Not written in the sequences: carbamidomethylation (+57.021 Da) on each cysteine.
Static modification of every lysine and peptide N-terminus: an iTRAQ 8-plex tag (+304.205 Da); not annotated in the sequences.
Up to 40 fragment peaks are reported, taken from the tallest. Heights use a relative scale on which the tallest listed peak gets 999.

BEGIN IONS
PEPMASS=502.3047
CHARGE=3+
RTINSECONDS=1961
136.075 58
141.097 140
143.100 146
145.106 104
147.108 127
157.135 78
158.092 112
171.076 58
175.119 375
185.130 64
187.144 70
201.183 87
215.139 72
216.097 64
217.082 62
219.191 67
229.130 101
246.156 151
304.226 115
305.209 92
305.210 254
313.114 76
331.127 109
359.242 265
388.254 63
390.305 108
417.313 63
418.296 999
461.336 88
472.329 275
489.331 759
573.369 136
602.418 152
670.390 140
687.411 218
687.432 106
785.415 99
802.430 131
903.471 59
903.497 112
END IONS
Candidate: IALTDNTLIAR
Confidence: very high
Molecular formula: C59[13C]7H117N18[15N]O20 | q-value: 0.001 | Protein match: Large ribosomal subunit protein uL30 (RPL7, A0ABI7W764) | Location: 171-181 | Organism: Felis catus | Residues whose order the peaks leave open: none
Peaks accounted for: y1 at 175.119; y2 at 246.156; y3 at 359.242; y4 at 472.329; y5 at 573.369; y6 at 687.411; y7 at 802.430; y8 at 903.497; b1 at 418.296; b2 at 489.331; b3 at 602.418; y1-NH3 at 158.092; y2-NH3 at 229.130; y6-NH3 at 670.390; y7-NH3 at 785.415; a1 at 390.305; a2 at 461.336; internal-AL-CO at 157.135; internal-AL at 185.130; internal-LT-CO at 187.144; internal-LT at 215.139; internal-NT at 216.097; internal-TD at 217.082; internal-TDN-H2O at 313.114; internal-TDN at 331.127; tag ion at 305.210

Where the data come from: The sample material stems from Felis catus. Experimental condition: time: 7 days post-infection. enzyme=trypsin. Recorded on TripleTOF 5600.